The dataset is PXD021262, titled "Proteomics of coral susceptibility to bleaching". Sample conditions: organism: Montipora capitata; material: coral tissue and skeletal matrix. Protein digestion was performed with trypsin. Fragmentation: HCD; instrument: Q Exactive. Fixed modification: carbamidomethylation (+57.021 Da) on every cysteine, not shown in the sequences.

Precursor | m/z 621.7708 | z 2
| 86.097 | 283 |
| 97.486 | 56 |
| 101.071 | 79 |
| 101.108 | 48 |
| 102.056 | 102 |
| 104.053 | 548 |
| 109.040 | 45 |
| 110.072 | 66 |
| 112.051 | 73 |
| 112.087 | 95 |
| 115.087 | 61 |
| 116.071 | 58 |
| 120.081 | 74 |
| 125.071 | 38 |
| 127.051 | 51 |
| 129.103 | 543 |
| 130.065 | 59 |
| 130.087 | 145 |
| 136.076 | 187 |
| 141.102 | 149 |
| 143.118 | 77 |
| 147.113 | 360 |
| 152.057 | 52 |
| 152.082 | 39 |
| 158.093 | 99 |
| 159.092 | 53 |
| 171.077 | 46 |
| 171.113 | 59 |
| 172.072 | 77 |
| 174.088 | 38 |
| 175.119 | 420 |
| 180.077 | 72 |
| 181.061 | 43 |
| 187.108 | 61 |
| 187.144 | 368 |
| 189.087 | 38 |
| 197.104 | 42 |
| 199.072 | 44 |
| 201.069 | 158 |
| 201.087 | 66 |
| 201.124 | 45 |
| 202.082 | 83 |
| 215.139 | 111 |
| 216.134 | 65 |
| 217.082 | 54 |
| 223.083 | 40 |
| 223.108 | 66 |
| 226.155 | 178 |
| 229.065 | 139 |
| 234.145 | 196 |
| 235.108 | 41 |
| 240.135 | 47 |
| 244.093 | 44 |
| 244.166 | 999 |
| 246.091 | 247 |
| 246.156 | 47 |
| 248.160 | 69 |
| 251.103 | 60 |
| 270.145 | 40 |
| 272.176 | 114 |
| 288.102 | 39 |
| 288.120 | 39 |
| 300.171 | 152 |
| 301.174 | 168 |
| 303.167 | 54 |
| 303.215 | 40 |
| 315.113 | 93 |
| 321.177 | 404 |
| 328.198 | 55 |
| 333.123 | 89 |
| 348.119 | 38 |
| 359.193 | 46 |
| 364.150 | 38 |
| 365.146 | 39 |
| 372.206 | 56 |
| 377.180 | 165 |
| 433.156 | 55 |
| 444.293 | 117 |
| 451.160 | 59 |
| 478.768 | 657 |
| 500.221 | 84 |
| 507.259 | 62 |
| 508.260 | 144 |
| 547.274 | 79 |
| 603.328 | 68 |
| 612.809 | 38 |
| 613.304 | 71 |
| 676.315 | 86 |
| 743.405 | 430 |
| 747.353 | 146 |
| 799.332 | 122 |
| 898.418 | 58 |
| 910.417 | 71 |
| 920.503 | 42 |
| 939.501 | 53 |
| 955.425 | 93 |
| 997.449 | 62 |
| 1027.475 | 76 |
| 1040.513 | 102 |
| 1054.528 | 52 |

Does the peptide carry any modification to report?
Negative.

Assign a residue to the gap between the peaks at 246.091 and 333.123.
The step is 87.032; serine (S) has residue mass 87.032 and matches it.

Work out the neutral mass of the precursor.
1241.527 Da. Working: subtract the proton mass 1.00728 from the m/z, then multiply by 2.

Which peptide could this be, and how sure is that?
MNSYAESTDPK, 99%

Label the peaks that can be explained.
[(101.108, "immonium K"), (102.056, "immonium E"), (104.053, "immonium M"), (129.103, "y1-H2O"), (130.087, "y1-NH3"), (136.076, "immonium Y"), (147.113, "y1"), (226.155, "y2-H2O"), (229.065, "b2-NH3"), (244.166, "y2"), (246.091, "b2"), (288.120, "internal AES"), (315.113, "b3-H2O"), (333.123, "b3"), (359.193, "y3"), (364.150, "internal YAE"), (365.146, "internal NSY"), (433.156, "internal ESTD"), (547.274, "y5"), (676.315, "y6"), (747.353, "y7"), (910.417, "y8"), (997.449, "y9")]